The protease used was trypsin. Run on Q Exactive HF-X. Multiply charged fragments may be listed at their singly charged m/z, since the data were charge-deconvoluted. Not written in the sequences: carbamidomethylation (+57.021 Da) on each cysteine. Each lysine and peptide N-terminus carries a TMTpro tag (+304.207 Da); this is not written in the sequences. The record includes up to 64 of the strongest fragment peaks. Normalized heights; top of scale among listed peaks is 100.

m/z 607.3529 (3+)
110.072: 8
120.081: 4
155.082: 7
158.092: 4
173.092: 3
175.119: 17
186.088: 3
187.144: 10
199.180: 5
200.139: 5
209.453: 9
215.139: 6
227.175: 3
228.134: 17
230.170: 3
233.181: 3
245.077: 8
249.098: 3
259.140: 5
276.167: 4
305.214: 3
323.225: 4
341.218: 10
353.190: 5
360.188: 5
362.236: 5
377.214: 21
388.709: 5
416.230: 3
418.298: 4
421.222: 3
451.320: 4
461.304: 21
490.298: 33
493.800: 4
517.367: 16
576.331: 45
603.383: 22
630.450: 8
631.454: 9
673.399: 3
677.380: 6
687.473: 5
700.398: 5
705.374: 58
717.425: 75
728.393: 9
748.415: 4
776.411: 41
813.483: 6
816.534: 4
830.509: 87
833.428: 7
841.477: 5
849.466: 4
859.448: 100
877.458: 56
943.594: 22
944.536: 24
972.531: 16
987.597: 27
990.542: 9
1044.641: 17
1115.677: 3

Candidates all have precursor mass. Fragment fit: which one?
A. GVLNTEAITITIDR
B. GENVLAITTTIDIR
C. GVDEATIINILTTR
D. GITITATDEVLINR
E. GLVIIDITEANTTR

Answer: C (GVDEATIINILTTR).

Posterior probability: 99%
What each peak is:
internal AT-18	155.082
y1-17	158.092
internal AT	173.092
y1	175.119
internal TI-28	187.144
internal II-28	199.180
internal IN-28	200.139
internal TI	215.139
internal II	227.175
internal IN	228.134
internal DE	245.077
y2-17	259.140
y2	276.167
cleaved tag	305.214
internal IIN	341.218
y3-17	360.188
b1	362.236
y3	377.214
b2	461.304
y4	490.298
b3	576.331
y5	603.383
a4	677.380
y6-17	700.398
b4	705.374
y6	717.425
a5	748.415
b5	776.411
y7-17	813.483
y7	830.509
a6	849.466
b6-18	859.448
b6	877.458
y8	943.594
b7-18	972.531
b7	990.542
y9	1044.641
y10	1115.677